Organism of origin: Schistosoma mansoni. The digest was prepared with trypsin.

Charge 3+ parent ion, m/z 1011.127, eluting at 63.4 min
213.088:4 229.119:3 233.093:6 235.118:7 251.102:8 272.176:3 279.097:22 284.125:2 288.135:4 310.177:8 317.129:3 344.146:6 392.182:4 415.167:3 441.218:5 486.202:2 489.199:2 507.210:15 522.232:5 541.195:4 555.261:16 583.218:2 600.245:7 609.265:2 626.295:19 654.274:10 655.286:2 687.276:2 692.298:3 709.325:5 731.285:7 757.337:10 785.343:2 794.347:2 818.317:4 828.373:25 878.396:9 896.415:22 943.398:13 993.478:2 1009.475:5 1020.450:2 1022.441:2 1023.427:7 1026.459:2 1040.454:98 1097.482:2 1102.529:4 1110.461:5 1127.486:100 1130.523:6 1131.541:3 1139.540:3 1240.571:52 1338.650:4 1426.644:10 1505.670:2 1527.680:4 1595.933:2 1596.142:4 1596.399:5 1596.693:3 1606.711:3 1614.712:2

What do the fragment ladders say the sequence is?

Neutral precursor mass: 3030.359 Da, from m/z 1011.127 at charge 3+.

y ions read from the C-terminal end; the starting point is water plus a proton (19.018):
y2 310.177: +291.159 = maybe K + Y; order not shown
y3 441.218: +131.041 = M
y4 555.261: +114.043 = N
y5 626.295: +71.034 = A
y6 757.337: +131.042 = M
y7 828.373: +71.036 = A
y8 943.398: +115.025 = D
y9 1040.454: +97.056 = P
y10 1127.486: +87.032 = S
y11 1240.571: +113.085 = L/I
y12 1426.644: +186.073 = W
y13 1527.680: +101.036 = T
y14 1614.712: +87.032 = S
The gap from the last y ion to the whole peptide (MH+) is 1416.65, which corresponds to a stretch of undetermined residues

b series from the N-terminal end, starting value H+ (1.007):
b2 279.097: +278.090 = maybe D + Y, or F + M, or M + M(+15.99); order not shown
b3 392.182: +113.085 = L/I
b4 507.210: +115.028 = D
b5 654.274: +147.064 = F
b7 896.415: +242.141 = maybe E + L/I, or K + N; order not shown
b8 993.478: +97.063 = P
b9 1130.523: +137.045 = H

From b 1130.523, y 1614.712 and the neutral mass: 287.14 = maybe M + R, or T + W; order not shown

Together the steps give [278.090 Da]LDF[242.141 Da]PH[287.14 Da]STWLSPDAMANM[291.159 Da], with each open stretch written as its mass. Any L could be I.

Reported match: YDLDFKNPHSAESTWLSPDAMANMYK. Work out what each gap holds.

YD weighs 278.090, for the gap of 278.090.
KN weighs 242.138, for the gap of 242.141.
SAE weighs 287.112, for the gap of 287.14.
YK weighs 291.158, for the gap of 291.159.
The peptide's calculated mass is 3030.353 Da.

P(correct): 0.99
Fragment assignments: 310.177 [y(2)], 441.218 [y(3)], 555.261 [y(4)], 626.295 [y(5)], 757.337 [y(6)], 828.373 [y(7)], 943.398 [y(8)], 1040.454 [y(9)], 1127.486 [y(10)], 1240.571 [y(11)], 1426.644 [y(12)], 1527.680 [y(13)], 1614.712 [y(14)], 279.097 [b(2)], 392.182 [b(3)], 507.210 [b(4)], 654.274 [b(5)], 896.415 [b(7)], 993.478 [b(8)], 1130.523 [b(9)], 709.325 [b(12)^2], 609.265 [y(5)-17], 1022.441 [y(9)-18], 1023.427 [y(9)-17], 1110.461 [y(10)-17], 1596.693 [y(14)-18], 489.199 [b(4)-18], 878.396 [b(7)-18], 794.347 [b(14)-18^2], 251.102 [a(2)], 1102.529 [a(9)], 213.088 [internal-PD], 229.119 [internal-DL], 235.118 [internal-PH], 284.125 [internal-PDA], 288.135 [internal-TW], 317.129 [internal-MAN], 344.146 [internal-DLD], 415.167 [internal-PDAM], 486.202 [internal-PDAMA], 522.232 [internal-PHSAE], 600.245 [internal-PDAMAN]